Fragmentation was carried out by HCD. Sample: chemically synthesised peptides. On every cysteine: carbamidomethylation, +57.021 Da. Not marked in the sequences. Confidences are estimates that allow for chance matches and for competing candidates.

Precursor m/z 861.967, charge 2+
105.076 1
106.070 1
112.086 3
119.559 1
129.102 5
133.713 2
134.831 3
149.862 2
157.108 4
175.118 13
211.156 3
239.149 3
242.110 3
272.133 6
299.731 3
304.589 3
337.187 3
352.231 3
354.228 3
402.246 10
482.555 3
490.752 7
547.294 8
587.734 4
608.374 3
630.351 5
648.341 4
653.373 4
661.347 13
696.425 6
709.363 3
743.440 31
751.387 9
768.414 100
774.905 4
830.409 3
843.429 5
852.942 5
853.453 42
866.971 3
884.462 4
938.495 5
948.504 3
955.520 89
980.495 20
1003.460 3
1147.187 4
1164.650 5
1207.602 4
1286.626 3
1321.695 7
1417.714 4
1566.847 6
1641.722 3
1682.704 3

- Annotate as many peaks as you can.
  175.118: y1 | 402.246: y3 | 630.351: y5 | 743.440: y6 | 955.520: y8 | 1207.602: y10 | 1566.847: y13 | 768.414: b6 | 980.495: b8 | 490.752: b8²⁺ | 547.294: b9²⁺ | 1321.695: b11 | 661.347: b11²⁺ | 774.905: b13²⁺ | 157.108: y1-H2O | 272.133: y2-NH3 | 938.495: y8-NH3 | 239.149: b2-NH3 | 352.231: b3-NH3 | 751.387: b6-NH3 | 853.453: prec-NH3²⁺ | 112.086: immonium R-NH3

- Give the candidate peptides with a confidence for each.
  * RVIFHDPDLVEINR [0.99]

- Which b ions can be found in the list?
  b6, b8, b9, b11 and b13.

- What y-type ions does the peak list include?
  y1, y3, y5, y6, y8, y10 and y13.